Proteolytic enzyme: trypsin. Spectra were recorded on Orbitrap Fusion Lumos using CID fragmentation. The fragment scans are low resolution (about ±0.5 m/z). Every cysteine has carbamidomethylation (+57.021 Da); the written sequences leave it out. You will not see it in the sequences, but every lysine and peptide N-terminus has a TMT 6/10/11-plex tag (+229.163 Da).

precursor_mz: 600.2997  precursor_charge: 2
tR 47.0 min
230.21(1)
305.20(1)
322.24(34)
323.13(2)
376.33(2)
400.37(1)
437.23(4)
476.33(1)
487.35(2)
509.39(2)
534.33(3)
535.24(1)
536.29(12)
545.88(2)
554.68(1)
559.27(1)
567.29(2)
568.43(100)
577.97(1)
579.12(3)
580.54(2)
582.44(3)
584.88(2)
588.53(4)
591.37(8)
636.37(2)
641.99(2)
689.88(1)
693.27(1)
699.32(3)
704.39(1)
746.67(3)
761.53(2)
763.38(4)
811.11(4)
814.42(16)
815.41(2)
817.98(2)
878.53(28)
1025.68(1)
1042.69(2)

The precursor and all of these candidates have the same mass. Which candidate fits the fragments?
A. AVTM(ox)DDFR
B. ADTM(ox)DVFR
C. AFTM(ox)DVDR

Choice A (AVTM(ox)DDFR).

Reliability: 0.99
Interpreted peaks:
  322.24 y2
  437.23 y3
  534.33 y4-H2O
  591.37 p-H2O^2
  699.32 y5
  763.38 b5
  878.53 b6